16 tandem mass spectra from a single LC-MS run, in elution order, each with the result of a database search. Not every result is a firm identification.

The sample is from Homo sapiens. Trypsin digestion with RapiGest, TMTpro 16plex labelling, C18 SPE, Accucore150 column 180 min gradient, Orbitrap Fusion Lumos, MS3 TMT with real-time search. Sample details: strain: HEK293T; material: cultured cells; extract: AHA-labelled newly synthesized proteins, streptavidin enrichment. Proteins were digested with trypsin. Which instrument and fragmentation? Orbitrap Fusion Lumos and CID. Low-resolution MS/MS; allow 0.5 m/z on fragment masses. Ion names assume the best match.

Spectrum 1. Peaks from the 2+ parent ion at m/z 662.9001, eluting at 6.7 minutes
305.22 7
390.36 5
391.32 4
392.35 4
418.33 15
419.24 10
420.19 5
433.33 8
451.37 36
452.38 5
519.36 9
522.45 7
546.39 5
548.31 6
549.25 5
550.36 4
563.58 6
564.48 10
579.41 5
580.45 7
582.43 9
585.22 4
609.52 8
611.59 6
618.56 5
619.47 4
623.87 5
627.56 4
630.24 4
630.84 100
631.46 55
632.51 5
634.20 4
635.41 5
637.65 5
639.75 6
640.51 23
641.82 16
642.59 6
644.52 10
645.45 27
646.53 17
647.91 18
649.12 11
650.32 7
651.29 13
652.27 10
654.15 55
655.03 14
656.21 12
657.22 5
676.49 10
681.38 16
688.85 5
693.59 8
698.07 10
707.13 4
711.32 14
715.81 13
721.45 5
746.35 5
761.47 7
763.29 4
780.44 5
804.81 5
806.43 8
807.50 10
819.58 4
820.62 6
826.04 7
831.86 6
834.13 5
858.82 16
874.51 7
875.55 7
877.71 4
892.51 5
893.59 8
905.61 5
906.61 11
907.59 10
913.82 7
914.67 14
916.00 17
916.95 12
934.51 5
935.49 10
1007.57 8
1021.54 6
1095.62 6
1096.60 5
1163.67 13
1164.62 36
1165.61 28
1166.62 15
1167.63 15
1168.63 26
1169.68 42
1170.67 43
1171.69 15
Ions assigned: no assignments
Putative peptide: unknown

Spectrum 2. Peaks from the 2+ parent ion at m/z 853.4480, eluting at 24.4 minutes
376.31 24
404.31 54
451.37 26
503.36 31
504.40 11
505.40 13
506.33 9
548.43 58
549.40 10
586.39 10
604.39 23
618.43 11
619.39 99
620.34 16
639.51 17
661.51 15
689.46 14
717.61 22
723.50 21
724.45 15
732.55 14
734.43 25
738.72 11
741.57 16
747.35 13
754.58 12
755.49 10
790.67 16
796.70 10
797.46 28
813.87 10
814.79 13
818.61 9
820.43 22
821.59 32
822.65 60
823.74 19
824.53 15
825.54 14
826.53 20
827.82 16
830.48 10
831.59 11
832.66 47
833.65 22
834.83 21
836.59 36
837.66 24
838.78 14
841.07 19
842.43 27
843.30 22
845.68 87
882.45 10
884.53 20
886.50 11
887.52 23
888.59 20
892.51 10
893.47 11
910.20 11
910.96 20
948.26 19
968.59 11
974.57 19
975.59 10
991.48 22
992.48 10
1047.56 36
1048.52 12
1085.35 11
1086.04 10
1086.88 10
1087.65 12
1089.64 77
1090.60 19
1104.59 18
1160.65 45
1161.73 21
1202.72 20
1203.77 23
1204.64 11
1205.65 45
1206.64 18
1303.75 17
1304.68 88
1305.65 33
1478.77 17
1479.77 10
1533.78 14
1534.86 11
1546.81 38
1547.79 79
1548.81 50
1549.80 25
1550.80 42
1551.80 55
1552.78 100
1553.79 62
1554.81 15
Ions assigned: no assignments
Putative peptide: unassigned

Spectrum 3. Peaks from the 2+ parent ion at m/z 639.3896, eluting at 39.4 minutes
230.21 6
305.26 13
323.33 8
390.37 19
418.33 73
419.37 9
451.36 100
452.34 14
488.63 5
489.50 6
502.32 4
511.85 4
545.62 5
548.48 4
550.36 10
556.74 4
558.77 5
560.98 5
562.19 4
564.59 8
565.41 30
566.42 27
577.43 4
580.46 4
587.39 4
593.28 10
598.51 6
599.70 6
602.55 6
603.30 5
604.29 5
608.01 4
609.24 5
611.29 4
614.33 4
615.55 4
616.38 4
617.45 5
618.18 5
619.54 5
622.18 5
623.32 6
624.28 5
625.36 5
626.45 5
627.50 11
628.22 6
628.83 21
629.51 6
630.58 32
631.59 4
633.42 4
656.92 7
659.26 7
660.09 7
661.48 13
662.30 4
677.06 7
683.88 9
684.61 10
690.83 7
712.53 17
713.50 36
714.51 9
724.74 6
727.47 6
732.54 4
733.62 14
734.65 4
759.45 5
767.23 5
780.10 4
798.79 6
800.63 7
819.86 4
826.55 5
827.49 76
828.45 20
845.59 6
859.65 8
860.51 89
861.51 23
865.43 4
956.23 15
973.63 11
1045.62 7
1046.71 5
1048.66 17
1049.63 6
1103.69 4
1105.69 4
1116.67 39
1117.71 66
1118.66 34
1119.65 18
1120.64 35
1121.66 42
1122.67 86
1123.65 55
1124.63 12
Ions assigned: no assignments
Putative peptide: no confident match

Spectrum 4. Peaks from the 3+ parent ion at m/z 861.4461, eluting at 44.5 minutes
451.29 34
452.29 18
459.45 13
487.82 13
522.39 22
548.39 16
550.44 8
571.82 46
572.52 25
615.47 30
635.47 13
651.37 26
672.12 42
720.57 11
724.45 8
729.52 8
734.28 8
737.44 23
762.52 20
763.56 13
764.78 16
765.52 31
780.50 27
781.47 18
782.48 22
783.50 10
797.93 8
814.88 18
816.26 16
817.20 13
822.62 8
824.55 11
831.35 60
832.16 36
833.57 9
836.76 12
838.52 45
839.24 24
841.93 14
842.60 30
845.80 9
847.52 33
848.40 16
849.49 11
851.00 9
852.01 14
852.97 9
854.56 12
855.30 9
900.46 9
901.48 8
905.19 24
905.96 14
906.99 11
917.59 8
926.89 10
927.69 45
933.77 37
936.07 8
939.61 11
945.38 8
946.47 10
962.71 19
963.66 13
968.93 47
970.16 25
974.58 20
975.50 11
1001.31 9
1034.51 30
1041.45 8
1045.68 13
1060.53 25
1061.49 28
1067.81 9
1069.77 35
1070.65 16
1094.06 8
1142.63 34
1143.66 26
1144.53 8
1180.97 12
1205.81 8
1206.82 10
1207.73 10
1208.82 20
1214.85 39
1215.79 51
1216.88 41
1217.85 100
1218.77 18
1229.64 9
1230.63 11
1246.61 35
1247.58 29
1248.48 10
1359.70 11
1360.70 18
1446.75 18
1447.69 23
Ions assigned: no assignments
Putative peptide: no confident match

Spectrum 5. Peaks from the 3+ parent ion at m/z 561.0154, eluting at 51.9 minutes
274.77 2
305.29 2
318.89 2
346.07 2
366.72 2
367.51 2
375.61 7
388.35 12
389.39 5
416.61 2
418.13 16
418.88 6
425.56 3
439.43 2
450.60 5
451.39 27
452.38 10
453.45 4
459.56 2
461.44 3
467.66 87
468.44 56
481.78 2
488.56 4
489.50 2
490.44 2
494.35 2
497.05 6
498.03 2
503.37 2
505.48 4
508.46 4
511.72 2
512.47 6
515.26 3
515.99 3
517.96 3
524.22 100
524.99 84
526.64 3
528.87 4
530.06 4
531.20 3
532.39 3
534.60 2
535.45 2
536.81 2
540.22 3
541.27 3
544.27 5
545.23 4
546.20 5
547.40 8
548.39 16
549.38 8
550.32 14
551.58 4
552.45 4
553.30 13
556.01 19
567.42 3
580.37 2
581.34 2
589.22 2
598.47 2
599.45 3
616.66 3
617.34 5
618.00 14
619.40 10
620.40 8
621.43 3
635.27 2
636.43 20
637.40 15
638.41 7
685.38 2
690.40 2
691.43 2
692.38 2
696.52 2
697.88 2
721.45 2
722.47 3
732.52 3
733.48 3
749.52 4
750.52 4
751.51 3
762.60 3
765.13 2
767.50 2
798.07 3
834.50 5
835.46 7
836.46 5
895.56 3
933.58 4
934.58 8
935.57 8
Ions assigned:
418.13: b1
451.39: y1
452.38: y1 isotope
467.66: y5++
524.22: y6++
547.40: b2
550.32: y2
933.58: y5
Putative peptide: (tmtpro)-IESNRARVK(tmtpro) (prob. 0.75); none of these (prob. 0.25)

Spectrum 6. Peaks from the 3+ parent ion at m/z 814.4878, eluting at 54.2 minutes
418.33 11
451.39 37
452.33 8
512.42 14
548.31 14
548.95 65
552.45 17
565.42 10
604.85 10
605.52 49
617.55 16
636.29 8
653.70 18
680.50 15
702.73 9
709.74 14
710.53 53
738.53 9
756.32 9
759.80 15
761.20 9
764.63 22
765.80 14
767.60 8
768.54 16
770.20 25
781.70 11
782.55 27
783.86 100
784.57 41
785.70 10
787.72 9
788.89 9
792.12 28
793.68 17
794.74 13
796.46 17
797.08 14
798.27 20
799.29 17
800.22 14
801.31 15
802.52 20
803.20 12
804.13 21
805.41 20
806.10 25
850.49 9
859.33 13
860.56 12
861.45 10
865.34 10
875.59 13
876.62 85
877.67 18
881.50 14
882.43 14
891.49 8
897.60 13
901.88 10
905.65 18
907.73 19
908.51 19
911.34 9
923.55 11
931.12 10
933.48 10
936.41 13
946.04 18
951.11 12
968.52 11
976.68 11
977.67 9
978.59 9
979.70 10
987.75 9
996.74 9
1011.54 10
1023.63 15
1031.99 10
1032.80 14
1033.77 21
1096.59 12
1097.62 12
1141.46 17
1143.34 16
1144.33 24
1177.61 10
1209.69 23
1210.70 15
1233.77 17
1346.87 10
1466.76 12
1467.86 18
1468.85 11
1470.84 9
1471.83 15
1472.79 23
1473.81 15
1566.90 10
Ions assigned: no assignments
Putative peptide: no peptide assigned

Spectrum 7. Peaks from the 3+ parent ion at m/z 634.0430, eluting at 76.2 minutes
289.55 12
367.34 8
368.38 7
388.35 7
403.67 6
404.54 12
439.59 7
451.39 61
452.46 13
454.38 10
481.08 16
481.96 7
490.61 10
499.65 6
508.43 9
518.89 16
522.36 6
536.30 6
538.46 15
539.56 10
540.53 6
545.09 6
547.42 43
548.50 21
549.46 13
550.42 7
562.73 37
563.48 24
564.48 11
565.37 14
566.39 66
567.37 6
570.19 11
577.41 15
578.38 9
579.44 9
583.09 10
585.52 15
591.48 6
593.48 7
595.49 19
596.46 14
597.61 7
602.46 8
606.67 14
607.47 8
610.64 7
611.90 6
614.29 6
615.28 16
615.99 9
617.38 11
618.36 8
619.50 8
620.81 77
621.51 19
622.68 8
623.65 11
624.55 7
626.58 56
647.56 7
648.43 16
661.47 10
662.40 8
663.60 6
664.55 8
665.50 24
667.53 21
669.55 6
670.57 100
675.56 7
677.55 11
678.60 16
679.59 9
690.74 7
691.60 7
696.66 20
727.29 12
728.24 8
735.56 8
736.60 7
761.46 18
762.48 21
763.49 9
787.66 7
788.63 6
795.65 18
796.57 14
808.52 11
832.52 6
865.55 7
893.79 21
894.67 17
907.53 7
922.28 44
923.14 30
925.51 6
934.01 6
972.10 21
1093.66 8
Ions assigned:
451.39: y1
452.46: y1 isotope
547.42: b2 or y6++
620.81: y7++
677.55: y8++
808.52: y4
1093.66: y6
Putative peptide: (tmtpro)-EIIFRERNSK(tmtpro) (prob. 0.55); (tmtpro)-EILLAM(ox)LMVDK(tmtpro) (prob. 0.15); none of these (prob. 0.30)
The evidence is split between these peptides.

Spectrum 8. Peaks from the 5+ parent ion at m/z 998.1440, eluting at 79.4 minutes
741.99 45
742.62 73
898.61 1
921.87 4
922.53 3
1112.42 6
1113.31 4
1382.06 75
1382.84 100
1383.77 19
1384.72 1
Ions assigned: no assignments
Putative peptide: not identified

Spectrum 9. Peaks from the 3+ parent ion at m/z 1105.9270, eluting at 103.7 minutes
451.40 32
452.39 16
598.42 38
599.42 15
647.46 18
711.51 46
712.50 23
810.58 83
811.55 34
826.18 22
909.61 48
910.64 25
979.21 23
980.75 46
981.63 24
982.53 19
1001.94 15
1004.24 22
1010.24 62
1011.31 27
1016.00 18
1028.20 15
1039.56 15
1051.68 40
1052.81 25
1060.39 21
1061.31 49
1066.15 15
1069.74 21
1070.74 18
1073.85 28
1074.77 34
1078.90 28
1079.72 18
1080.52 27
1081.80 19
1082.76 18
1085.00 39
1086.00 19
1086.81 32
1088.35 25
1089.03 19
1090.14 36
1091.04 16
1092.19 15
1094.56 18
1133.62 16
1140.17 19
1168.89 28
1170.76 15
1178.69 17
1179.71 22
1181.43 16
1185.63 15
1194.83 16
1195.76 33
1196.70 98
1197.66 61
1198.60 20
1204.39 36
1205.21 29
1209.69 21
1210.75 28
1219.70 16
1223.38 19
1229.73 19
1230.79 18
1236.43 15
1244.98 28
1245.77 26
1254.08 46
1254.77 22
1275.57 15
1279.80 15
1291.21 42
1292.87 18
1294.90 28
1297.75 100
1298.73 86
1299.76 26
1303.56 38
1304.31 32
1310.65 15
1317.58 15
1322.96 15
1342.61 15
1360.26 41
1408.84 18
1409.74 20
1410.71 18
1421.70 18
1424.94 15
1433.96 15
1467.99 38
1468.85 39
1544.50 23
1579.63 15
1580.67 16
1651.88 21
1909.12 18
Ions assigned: no assignments
Putative peptide: unknown

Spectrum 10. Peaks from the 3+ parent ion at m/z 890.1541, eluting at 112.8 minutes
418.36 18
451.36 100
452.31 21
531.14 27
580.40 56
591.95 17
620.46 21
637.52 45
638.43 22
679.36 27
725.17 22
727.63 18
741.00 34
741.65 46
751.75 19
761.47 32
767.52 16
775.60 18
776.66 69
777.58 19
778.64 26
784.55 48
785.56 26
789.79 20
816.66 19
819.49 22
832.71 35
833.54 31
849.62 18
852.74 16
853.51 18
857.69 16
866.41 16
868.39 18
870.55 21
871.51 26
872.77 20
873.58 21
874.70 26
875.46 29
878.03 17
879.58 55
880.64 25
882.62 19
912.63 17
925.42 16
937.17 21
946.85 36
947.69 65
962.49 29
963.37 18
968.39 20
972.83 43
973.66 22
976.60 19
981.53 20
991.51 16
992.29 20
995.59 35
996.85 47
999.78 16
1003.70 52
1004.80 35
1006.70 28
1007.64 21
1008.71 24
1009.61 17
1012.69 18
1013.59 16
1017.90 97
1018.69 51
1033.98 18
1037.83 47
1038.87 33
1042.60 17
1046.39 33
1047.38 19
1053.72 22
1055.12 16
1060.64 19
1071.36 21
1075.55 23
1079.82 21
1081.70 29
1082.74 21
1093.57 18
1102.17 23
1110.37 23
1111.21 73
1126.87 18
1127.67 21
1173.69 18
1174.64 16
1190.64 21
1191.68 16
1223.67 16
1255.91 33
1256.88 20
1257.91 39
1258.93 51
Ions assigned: no assignments
Putative peptide: unknown

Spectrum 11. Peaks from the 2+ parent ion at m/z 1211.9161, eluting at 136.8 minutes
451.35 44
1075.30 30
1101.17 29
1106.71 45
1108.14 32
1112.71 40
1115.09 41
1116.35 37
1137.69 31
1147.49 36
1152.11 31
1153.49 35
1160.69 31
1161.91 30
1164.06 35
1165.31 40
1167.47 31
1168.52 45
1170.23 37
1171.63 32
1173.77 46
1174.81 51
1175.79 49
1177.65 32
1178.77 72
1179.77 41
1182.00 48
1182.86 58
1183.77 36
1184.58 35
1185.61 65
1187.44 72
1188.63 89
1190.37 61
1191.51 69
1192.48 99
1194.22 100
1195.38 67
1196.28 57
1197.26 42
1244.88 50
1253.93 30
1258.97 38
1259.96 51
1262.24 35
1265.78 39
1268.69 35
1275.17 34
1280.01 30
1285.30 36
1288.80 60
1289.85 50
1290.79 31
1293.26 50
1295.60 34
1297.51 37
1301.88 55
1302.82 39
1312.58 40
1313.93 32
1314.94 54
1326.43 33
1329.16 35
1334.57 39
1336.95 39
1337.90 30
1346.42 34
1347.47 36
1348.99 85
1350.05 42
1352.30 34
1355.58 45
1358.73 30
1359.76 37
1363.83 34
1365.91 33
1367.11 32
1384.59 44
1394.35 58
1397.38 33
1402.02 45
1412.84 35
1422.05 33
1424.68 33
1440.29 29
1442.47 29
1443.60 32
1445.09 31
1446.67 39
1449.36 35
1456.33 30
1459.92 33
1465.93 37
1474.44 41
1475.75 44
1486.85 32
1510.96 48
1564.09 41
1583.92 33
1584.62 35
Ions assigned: no assignments
Putative peptide: unidentified

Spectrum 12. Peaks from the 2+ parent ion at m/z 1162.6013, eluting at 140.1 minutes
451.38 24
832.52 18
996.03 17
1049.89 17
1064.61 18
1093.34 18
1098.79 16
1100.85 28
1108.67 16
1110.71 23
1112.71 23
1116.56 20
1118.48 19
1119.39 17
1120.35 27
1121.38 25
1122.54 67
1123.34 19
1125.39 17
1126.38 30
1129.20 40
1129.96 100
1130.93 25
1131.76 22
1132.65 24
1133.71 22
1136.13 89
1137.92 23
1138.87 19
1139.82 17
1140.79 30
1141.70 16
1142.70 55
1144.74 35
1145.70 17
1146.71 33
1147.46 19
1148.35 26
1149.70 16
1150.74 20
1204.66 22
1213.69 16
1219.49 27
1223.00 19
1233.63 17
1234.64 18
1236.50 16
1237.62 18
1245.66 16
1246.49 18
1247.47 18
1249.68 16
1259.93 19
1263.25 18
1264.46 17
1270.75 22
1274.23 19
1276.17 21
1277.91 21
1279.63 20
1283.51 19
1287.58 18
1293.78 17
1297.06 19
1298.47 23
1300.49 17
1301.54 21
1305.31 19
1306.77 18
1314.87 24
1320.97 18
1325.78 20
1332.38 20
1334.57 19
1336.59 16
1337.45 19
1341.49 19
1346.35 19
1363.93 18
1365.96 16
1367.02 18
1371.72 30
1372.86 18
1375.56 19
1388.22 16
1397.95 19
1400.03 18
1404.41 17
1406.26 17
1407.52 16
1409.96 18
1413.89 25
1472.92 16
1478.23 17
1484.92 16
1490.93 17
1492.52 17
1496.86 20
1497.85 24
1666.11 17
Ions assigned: no assignments
Putative peptide: unassigned

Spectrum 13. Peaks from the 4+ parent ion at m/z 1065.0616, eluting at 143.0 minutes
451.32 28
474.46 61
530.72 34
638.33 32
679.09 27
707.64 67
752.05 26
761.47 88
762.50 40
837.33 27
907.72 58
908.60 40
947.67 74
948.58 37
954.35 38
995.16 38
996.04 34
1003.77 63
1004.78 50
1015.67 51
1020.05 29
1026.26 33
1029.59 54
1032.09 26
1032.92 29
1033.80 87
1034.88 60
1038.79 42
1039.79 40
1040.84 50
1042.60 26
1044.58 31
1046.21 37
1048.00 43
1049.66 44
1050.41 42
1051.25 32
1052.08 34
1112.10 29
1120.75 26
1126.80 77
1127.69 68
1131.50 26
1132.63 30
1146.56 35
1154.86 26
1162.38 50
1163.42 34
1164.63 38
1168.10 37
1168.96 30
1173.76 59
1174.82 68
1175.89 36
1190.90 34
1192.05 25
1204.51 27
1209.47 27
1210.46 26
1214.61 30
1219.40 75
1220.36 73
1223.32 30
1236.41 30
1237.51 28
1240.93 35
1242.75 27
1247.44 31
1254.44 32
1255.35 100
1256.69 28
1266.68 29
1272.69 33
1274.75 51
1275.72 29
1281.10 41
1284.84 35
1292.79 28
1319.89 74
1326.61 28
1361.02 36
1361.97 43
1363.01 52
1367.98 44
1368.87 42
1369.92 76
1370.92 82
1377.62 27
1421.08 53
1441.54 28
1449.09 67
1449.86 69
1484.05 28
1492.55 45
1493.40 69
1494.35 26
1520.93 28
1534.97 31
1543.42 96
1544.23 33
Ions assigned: no assignments
Putative peptide: unknown

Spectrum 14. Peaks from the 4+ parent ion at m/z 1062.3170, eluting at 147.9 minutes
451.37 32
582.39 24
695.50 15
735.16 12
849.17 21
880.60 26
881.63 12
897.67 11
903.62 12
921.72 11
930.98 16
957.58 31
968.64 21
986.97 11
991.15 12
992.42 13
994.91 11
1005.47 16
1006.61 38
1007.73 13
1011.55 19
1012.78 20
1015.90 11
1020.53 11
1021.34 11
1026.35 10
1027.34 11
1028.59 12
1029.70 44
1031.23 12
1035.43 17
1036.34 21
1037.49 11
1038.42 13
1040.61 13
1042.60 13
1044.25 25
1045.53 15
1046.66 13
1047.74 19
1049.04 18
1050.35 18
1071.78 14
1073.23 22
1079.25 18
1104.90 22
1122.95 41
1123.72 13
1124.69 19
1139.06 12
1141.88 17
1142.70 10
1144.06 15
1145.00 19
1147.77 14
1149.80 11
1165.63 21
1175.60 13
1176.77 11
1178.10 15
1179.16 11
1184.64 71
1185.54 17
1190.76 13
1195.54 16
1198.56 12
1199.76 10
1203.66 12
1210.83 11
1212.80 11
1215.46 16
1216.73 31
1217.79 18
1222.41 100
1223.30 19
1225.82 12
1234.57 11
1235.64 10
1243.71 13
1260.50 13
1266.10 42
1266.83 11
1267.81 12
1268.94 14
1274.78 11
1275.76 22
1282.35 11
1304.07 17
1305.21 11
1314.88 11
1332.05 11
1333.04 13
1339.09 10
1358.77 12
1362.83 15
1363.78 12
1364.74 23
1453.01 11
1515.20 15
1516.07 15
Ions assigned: no assignments
Putative peptide: unknown

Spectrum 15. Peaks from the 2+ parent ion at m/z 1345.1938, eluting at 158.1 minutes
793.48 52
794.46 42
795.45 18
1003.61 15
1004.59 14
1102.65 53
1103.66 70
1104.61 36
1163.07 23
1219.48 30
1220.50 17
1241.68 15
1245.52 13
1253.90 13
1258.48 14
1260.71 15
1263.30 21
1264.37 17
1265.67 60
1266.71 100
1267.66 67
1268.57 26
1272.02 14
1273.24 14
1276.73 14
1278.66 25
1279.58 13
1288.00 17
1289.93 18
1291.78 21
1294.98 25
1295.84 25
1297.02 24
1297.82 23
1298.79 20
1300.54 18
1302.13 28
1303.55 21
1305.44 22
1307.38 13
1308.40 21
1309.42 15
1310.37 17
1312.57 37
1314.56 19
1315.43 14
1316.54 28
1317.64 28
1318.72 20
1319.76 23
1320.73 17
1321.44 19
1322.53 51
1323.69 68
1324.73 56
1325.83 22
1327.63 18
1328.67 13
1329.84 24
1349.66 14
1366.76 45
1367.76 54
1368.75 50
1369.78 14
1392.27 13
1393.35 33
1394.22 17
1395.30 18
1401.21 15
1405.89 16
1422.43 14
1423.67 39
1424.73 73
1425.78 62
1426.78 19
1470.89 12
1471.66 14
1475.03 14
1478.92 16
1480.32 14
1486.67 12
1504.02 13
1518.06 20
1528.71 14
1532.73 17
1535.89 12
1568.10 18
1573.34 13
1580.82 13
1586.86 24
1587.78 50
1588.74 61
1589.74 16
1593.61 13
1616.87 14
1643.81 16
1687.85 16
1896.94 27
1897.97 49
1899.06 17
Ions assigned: no assignments
Putative peptide: none found

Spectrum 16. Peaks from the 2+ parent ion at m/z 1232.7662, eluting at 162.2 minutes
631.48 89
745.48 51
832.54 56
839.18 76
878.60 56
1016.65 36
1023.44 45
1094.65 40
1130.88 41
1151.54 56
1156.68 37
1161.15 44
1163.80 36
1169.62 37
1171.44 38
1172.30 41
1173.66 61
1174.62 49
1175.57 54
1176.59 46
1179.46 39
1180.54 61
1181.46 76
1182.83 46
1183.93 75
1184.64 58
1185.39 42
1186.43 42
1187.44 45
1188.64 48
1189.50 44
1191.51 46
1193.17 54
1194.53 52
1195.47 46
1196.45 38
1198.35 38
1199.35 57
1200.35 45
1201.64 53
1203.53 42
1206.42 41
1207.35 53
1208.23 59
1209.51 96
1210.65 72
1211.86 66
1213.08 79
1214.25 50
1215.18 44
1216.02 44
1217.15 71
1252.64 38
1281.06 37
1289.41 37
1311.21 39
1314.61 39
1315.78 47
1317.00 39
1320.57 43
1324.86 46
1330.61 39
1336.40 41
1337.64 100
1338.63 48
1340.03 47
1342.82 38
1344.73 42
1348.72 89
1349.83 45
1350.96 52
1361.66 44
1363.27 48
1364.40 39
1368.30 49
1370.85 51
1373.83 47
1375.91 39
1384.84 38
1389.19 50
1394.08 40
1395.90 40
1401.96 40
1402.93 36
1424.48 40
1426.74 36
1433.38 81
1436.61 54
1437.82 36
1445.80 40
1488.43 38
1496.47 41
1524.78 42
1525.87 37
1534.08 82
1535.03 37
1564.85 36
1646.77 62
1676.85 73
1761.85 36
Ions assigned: no assignments
Putative peptide: none found